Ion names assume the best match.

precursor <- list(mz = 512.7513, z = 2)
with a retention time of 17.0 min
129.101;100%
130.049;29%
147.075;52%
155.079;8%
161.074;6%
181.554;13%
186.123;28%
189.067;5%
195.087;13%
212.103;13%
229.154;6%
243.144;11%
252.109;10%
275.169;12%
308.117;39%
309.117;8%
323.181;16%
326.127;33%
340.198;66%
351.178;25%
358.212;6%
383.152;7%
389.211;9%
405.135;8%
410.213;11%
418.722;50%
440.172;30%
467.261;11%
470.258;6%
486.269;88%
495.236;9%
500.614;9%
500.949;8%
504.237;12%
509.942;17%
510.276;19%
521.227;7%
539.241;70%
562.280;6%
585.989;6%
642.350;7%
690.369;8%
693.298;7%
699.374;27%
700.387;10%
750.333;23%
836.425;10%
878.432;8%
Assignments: {"147.075": "y(1)+", "275.169": "y(2)+", "389.211": "y(4)+", "486.269": "y(5)+", "642.350": "y(7)+", "699.374": "y(8)+", "836.425": "y(9)+", "418.722": "y(9)++", "189.067": "b(2)+", "326.127": "b(3)+", "383.152": "b(4)+", "440.172": "b(5)+", "539.241": "b(6)+", "750.333": "b(9)+", "878.432": "b(10)+", "130.049": "y(1)-NH3+", "410.213": "y(9)-NH3++", "308.117": "b(3)-H2O+", "521.227": "b(6)-H2O+", "161.074": "a(2)+", "504.237": "parent-NH3++", "155.079": "internal PG", "186.123": "internal GK", "195.087": "internal HG", "212.103": "internal PGG", "243.144": "internal GGK", "252.109": "internal HGG", "340.198": "internal PGGK", "351.178": "internal HGGV"}
Best match: GMHGGVPGGKQ
Confidence: 0.99
Modifications: none; Theoretical neutral mass: 1023.4920 Da; Intensity explained: 72%; Bonds covered: 8 of 10; Protein: Extracellular glycoprotein lacritin (LACRT, Q9GZZ8); Position in protein: 105-115; Protein's organism: Homo sapiens; Neutral mass: 1023.488 Da

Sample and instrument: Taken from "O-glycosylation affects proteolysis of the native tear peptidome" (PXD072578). The sample comes from Homo sapiens. Conditions of this sample: material: tear fluid; extract: endogenous peptides (10 kDa filtrate). Digestion: none; peptides measured without protease treatment. Fragment spectra were generated by HCD and measured on Orbitrap Eclipse.